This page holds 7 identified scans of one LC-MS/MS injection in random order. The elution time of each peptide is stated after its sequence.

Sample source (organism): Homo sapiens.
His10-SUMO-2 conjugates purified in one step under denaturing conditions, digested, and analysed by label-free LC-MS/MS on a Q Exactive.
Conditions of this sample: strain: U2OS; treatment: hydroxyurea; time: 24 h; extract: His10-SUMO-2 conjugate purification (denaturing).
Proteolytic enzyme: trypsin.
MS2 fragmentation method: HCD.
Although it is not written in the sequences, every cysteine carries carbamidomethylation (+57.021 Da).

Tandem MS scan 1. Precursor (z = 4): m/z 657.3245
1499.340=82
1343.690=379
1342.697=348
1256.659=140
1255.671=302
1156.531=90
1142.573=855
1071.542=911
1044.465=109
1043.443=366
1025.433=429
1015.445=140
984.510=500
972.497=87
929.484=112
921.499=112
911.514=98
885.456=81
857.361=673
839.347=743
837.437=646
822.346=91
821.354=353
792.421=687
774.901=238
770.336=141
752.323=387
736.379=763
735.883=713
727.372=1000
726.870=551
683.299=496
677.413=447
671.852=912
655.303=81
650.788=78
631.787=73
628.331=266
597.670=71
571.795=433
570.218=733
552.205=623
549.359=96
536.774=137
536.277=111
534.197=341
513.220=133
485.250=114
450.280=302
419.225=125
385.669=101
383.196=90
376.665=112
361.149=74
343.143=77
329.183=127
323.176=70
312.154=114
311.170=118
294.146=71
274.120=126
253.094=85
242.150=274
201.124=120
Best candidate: HDDTTISSWLQSLASFCGAVFRK - very high
Identified fragments: {"201.12": "IS internal", "242.15": "LQ internal", "253.09": "b2", "274.12": "SW internal", "311.17": "LQS-H2O internal", "329.18": "LQS internal", "343.14": "SSW-H2O internal", "361.15": "SSW internal", "376.67": "b7-H2O²⁺", "385.67": "b7²⁺", "419.23": "y7²⁺", "450.28": "y3", "513.22": "b9-H2O²⁺", "536.28": "y9²⁺", "536.77": "y9²⁺ 13C", "549.36": "y4", "552.21": "b5-H2O", "570.22": "b5", "571.80": "y10²⁺", "628.33": "y11²⁺", "655.30": "a6", "671.85": "y12²⁺", "677.41": "y6", "683.30": "b6", "726.87": "y13-H2O²⁺", "727.37": "y13-NH3²⁺", "735.88": "y13²⁺", "736.38": "y13²⁺ 13C", "752.32": "b7-H2O", "770.34": "b7", "792.42": "y14²⁺", "837.44": "y7", "839.35": "b8-H2O", "857.36": "b8", "885.46": "y15²⁺", "972.50": "y17²⁺", "984.51": "y8", "1015.45": "a9", "1025.43": "b9-H2O", "1043.44": "b9", "1071.54": "y9", "1142.57": "y10", "1156.53": "b10", "1255.67": "y11", "1342.70": "y12", "1343.69": "y12 13C"}
tR = 100.6 min

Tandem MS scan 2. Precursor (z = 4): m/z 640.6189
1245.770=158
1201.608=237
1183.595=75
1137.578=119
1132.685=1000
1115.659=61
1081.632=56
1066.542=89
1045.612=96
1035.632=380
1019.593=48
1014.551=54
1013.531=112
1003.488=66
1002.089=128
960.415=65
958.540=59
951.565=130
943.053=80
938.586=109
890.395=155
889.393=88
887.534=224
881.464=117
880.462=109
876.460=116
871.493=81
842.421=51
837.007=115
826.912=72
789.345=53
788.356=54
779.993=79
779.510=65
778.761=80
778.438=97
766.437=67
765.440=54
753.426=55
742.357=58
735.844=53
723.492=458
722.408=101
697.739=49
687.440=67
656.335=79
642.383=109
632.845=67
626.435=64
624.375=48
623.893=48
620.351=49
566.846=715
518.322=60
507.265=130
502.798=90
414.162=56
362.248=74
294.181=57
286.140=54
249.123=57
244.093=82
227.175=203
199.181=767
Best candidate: IIGDASTQTDALKLPPSQPPRLLK - very high
Identified fragments: {"199.18": "a2", "227.18": "b2", "244.09": "GDA internal", "286.14": "IGD internal", "362.25": "y6²⁺", "518.32": "y9²⁺", "566.85": "y10²⁺", "626.44": "y5", "687.44": "y12²⁺", "723.49": "y6", "778.44": "y22³⁺", "837.01": "y15²⁺", "887.53": "y16²⁺", "938.59": "y8", "943.05": "y17-NH3²⁺", "951.57": "y17²⁺", "1002.09": "y18²⁺", "1035.63": "y9", "1045.61": "y19²⁺", "1115.66": "y10-NH3", "1132.69": "y10", "1245.77": "y11"}
tR = 59.0 min

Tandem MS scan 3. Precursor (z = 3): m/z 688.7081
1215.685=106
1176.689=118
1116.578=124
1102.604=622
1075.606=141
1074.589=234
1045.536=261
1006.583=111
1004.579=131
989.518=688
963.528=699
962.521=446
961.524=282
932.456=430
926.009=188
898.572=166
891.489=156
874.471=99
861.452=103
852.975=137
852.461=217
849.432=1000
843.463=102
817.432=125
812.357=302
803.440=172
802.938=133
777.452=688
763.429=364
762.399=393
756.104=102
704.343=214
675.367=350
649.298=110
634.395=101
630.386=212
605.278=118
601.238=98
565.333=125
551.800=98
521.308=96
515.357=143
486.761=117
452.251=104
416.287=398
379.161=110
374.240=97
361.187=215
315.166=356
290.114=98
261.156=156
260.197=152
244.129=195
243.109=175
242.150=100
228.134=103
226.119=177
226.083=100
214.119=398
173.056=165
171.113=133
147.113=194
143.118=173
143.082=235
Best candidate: (carb)-VAFVSRGTQLLSSGSDGLVK - very high
Identified fragments: {"143.08": "b1", "143.12": "GL-CO internal", "147.11": "y1", "171.11": "GL internal", "173.06": "DG internal", "214.12": "b2", "242.15": "QL internal", "361.19": "b3", "416.29": "y4", "551.80": "b10²⁺", "675.37": "y7", "762.40": "y8", "802.94": "y16²⁺", "803.44": "y16²⁺ 13C", "849.43": "y9", "852.46": "y17²⁺", "861.45": "b8", "926.01": "y18²⁺", "961.52": "y19²⁺", "962.52": "y10", "989.52": "b9", "1075.61": "y11", "1102.60": "b10", "1215.69": "b11"}
tR = 82.6 min

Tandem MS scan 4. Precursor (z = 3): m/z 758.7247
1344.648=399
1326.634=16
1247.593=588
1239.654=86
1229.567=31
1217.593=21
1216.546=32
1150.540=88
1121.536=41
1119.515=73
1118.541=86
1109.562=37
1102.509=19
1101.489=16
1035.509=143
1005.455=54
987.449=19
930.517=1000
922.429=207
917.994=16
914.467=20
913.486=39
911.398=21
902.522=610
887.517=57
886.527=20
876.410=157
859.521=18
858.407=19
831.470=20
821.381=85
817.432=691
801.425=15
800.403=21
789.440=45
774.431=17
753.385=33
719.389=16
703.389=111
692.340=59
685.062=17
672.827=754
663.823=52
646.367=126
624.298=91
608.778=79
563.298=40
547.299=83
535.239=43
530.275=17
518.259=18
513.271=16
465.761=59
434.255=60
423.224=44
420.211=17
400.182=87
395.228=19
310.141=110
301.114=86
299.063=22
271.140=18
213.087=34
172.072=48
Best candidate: (carb)-SRLFVGNLPPDITEEEMRK - very high
Identified fragments: {"172.07": "GN internal", "213.09": "PD internal", "271.14": "VGN internal", "310.14": "PPD internal", "423.22": "LPPD internal", "434.26": "y3", "465.76": "b8²⁺", "518.26": "y8²⁺", "530.28": "b4-NH3", "547.30": "b4", "563.30": "y4", "624.30": "y10²⁺", "646.37": "b5", "663.82": "y11-H2O²⁺", "672.83": "y11²⁺", "692.34": "y5", "703.39": "b6", "789.44": "a7", "800.40": "b7-NH3", "817.43": "b7", "821.38": "y6", "902.52": "a8", "913.49": "b8-NH3", "922.43": "y7", "930.52": "b8", "1035.51": "y8", "1150.54": "y9", "1239.65": "b11", "1247.59": "y10", "1326.63": "y11-H2O", "1344.65": "y11"}
tR = 68.0 min

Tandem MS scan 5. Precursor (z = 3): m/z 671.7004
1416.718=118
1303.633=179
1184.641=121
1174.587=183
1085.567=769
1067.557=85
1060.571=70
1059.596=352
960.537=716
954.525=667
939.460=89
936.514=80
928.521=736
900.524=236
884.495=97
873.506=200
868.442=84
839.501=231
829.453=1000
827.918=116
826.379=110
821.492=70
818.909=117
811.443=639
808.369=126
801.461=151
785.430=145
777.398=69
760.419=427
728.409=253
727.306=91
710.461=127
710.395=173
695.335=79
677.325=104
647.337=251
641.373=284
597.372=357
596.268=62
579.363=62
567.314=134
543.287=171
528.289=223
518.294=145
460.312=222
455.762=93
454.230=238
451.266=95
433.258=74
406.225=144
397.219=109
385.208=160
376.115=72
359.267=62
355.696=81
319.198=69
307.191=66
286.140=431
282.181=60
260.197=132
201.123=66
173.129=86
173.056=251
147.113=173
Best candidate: (carb)-TIRNLSTVMDEIHTVLK - very high
Identified fragments: {"147.11": "y1", "173.13": "LS-CO internal", "201.12": "LS internal", "260.20": "y2", "359.27": "y3", "376.12": "MDE internal", "397.22": "b3-NH3", "406.23": "b7-H2O²⁺", "451.27": "IHTV internal", "455.76": "b8-H2O²⁺", "460.31": "y4", "528.29": "b4", "543.29": "y9²⁺", "579.36": "y5-H2O", "597.37": "y5", "641.37": "b5", "710.40": "b6-H2O", "710.46": "y6", "728.41": "b6", "777.40": "b13²⁺", "801.46": "a7", "811.44": "b7-H2O", "818.91": "b14-H2O²⁺", "821.49": "y7-H2O", "827.92": "b14²⁺", "829.45": "b7", "839.50": "y7", "868.44": "b15-H2O²⁺", "900.52": "a8", "928.52": "b8", "936.51": "y8-H2O", "954.53": "y8", "1067.56": "y9-H2O", "1085.57": "y9", "1174.59": "b10", "1184.64": "y10", "1303.63": "b11", "1416.72": "b12"}
tR = 90.5 min

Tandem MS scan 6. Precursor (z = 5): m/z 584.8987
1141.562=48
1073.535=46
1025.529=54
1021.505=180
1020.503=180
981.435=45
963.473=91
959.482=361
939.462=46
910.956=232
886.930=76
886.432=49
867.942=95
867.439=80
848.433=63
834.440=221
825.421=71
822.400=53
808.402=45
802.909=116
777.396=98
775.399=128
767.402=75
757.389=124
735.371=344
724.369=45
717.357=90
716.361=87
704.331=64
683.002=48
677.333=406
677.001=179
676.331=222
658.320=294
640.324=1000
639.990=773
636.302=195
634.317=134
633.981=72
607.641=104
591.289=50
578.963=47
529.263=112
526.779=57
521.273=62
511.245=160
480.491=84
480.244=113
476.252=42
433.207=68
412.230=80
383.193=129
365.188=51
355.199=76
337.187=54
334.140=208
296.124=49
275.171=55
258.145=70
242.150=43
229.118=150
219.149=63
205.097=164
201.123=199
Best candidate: EASLQFVVEPSEATNRSVQAHEVHQK - very high
Identified fragments: {"258.15": "y2-NH3", "275.17": "y2", "383.19": "b4-H2O", "412.23": "y3", "476.25": "SLQF internal", "480.24": "y8-NH3²⁺", "511.25": "b5-H2O", "529.26": "b5", "607.64": "y16³⁺", "639.99": "y17³⁺", "640.32": "y17³⁺ 13C", "658.32": "b6-H2O", "676.33": "b6", "683.00": "y18³⁺", "757.39": "b7-H2O", "767.40": "y13²⁺", "775.40": "b7", "777.40": "y6", "802.91": "y14²⁺", "848.43": "y7", "867.44": "y15²⁺", "867.94": "y15²⁺ 13C", "910.96": "y16²⁺", "959.48": "y17²⁺", "1073.54": "y19²⁺"}
tR = 47.5 min

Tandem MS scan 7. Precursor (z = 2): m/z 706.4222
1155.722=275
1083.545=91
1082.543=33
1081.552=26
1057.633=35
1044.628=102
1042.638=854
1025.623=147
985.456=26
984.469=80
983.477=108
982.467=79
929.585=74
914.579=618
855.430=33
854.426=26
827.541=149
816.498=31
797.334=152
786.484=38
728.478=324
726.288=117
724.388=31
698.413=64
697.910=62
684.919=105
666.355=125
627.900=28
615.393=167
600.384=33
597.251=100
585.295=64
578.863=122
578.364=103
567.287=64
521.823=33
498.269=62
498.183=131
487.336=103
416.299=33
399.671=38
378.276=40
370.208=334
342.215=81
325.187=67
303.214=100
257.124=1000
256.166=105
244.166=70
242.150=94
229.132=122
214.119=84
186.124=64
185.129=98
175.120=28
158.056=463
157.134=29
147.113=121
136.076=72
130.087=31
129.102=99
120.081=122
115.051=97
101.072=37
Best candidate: (carb)-NVIQSVLQAIRK - very high
Identified fragments: {"101.07": "immonium Q", "129.10": "y1-H2O", "130.09": "y1-NH3", "147.11": "y1", "157.13": "AI-CO internal", "158.06": "b1", "185.13": "AI internal", "229.13": "a2", "242.15": "IQ internal", "257.12": "b2", "303.21": "y2", "342.22": "a3", "370.21": "b3", "416.30": "y3", "487.34": "y4", "498.27": "b4", "521.82": "y9²⁺", "567.29": "b5-H2O", "578.36": "y10²⁺", "578.86": "y10²⁺ 13C", "585.30": "b5", "615.39": "y5", "627.90": "y11²⁺", "666.36": "b6-H2O", "697.91": "precursor-NH3²⁺", "698.41": "precursor-NH3²⁺ 13C", "728.48": "y6", "827.54": "y7", "914.58": "y8", "1042.64": "y9", "1155.72": "y10"}
tR = 94.1 min